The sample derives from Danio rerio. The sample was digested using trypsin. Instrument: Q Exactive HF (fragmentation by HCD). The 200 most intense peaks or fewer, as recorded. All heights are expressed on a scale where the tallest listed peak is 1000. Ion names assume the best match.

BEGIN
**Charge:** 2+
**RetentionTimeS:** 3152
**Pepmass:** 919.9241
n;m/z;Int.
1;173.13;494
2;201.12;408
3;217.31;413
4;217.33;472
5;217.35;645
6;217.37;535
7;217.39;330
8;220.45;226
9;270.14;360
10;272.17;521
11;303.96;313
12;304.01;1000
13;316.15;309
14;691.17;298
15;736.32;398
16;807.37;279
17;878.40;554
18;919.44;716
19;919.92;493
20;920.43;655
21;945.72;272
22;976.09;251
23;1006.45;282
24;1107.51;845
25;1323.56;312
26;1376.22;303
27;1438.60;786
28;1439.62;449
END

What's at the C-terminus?
R = arginine.

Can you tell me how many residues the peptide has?
17 amino acid residues.

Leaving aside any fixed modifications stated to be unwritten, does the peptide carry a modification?
Nope.

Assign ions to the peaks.
a2 173.13, b2 201.12, b3-H2O 270.14, y2 272.17, internal SID 316.15, y6 736.32, y7 807.37, y8 878.40, prec++ 919.92, y9 1006.45, y10 1107.51, y12 1323.56, y13 1438.60, y13 13C 1439.62

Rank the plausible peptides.
#1 SLSIDSETQAADEGYPR (0.99)

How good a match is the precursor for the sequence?
Computed m/z 919.9238, giving +0.4 ppm error.

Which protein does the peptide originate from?
GTP-binding protein REM 2 (rem2, B0R168), residues 101 to 117.